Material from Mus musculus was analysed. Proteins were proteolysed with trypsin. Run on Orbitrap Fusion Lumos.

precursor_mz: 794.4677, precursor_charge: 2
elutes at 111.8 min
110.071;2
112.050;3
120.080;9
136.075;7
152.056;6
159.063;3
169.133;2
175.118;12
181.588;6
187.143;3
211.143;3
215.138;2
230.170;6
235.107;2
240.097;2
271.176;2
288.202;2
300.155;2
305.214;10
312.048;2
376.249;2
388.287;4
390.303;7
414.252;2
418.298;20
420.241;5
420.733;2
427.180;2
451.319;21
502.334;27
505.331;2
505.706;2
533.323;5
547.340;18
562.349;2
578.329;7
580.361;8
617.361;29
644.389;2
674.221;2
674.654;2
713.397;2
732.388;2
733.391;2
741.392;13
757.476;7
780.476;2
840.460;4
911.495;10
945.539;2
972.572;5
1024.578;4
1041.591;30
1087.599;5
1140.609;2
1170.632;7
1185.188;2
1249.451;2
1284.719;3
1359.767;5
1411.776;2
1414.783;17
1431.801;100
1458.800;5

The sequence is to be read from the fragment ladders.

Since the precursor at m/z 794.4677 has charge 2+, its neutral mass is 1586.921 Da.

Stepping through the y ions from the C-terminus, beginning from water plus a proton (19.018):
y1 175.118: +156.100 = R
y2 288.202: +113.084 = L/I
y4 502.334: +214.132 = a gap that may be L/I + T (this step gives no order)
y5 617.361: +115.027 = D
y6 732.388: +115.027 = D
y ion 1041.591: +309.203 = a stretch that the mass alone does not identify
y ion 1170.632: +129.041 = E
What remains between the final y ion and the whole peptide (MH+)? 417.30 = L/I with the terminal +304.21

Here is the b series, read from the N-terminus and starting from a proton (1.007):
b1 418.298: +417.291 = L/I with the terminal +304.21
b2 547.340: +129.042 = E
b3 644.389: +97.049 = P
b4 757.476: +113.087 = L/I

Between the cleavages of b 757.476 and y 732.388, by the precursor mass: 99.07 = V

So far the sequence reads (+304.21)-LEPLVDD{214.132}LR, with masses in place of the unread parts. Any L could be I.

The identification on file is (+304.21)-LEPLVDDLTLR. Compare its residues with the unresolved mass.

Gap 214.132 -> LT (214.132)
Calculated mass 1586.920 Da; observed 1586.921 Da.

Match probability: 99%
Peak annotations: 1041.59 = y9, 617.36 = y5, 502.33 = y4, 418.30 = b1, 547.34 = b2, 175.12 = y1, 305.21 = cleaved tag, 757.48 = b4, 390.30 = a1, 1170.63 = y10, 271.18 = y2-NH3, 732.39 = y6, 644.39 = b3, 288.20 = y2